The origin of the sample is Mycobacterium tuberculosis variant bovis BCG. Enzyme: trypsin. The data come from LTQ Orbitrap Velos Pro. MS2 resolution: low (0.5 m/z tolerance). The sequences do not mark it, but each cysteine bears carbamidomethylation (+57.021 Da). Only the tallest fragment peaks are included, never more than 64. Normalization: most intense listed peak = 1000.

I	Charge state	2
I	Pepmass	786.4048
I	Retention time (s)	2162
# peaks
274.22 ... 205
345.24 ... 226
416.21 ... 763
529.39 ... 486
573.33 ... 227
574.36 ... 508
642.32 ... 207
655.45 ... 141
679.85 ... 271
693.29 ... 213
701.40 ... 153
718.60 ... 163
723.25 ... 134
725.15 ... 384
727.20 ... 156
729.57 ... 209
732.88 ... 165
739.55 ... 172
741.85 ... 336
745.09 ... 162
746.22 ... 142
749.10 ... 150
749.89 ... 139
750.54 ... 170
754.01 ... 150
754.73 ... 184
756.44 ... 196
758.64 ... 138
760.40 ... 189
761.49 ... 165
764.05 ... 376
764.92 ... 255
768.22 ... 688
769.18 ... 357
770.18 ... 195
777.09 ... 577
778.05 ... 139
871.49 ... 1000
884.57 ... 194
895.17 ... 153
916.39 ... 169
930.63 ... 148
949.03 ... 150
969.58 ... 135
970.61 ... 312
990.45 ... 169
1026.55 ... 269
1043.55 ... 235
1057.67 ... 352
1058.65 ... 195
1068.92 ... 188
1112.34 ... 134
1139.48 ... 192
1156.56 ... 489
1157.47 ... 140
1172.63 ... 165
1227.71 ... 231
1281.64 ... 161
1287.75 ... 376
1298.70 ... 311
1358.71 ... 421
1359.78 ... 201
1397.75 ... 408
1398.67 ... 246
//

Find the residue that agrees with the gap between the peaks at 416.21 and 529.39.
The distance between the peaks is 113.18, which fits the residue mass of leucine or isoleucine (L/I), 113.08.

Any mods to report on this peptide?
No modifications to list.

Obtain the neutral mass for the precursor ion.
Applying (m/z − 1.00728) × 2 yields 1570.795 Da.

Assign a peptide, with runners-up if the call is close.
NVADDSVDNLIAAVR (prob. 99%)

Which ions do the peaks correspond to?
274.22 -> y2; 345.24 -> y3; 416.21 -> y4; 529.39 -> y5; 642.32 -> y6; 756.44 -> y7; 871.49 -> y8; 970.61 -> y9; 1057.67 -> y10; 1172.63 -> y11; 1287.75 -> y12; 1358.71 -> y13; 679.85 -> y13^2; 729.57 -> y14^2; 701.40 -> b7; 1043.55 -> b10; 1156.56 -> b11; 1227.71 -> b12; 1298.70 -> b13; 1397.75 -> b14; 1026.55 -> b10-NH3; 1139.48 -> b11-NH3; 1281.64 -> b13-NH3; 777.09 -> precursor-H2O^2; 1058.65 -> y10 iso1; 1157.47 -> b11 iso1; 1359.78 -> y13 iso1; 1398.67 -> b14 iso1

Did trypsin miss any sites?
Zero.

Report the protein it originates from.
Uncharacterized glycosyl hydrolase Rv2006 (Rv2006, P9WN15), residues 403 to 417.

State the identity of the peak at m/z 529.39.
At m/z 529.39 the ion is y5, which denotes the last 5 residues (IAAVR), charge 1+.